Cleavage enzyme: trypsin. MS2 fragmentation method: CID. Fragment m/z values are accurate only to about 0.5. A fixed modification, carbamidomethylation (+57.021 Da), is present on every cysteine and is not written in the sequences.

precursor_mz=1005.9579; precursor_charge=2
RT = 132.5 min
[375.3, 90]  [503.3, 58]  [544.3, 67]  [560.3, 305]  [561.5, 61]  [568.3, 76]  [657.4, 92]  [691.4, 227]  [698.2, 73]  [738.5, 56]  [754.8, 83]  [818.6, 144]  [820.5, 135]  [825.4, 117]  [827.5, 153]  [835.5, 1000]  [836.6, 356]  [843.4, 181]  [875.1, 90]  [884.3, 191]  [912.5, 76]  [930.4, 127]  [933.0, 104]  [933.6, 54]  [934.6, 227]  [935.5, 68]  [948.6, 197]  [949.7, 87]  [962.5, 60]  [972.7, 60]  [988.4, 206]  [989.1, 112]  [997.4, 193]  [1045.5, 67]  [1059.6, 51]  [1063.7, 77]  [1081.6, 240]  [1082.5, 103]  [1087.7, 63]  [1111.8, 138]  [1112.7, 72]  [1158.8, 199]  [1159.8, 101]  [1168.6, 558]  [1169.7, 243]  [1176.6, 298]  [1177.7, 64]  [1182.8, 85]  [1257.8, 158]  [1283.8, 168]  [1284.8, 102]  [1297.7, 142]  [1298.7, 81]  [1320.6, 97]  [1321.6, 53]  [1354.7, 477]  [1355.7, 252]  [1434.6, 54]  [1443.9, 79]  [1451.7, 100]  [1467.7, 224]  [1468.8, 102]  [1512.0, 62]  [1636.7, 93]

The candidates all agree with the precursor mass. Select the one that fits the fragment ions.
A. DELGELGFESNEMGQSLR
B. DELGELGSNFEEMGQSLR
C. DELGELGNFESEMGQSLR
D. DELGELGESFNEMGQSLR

DELGELGESFNEMGQSLR, candidate D. Ion types: b and y; matched: 17 for A, 17 for B, 16 for C and 21 for D.

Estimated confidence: 99%
What each peak is: 375.3: y3, 503.3: y4, 544.3: b5, 560.3: y5, 561.5: y5 isotope, 657.4: b6, 691.4: y6, 818.6: y15-H2O^2, 820.5: y7, 825.4: b8-H2O, 827.5: y15^2, 843.4: b8, 875.1: y16-H2O^2, 884.3: y16^2, 912.5: b9-H2O, 930.4: b9, 934.6: y8, 935.5: y8 isotope, 948.6: y17^2, 1059.6: b10-H2O, 1063.7: y9-H2O, 1081.6: y9, 1082.5: y9 isotope, 1168.6: y10, 1169.7: y10 isotope, 1297.7: y11, 1298.7: y11 isotope, 1320.6: b12, 1321.6: b12 isotope, 1354.7: y12, 1355.7: y12 isotope, 1434.6: b13-NH3, 1451.7: b13, 1467.7: y13, 1468.8: y13 isotope, 1636.7: b15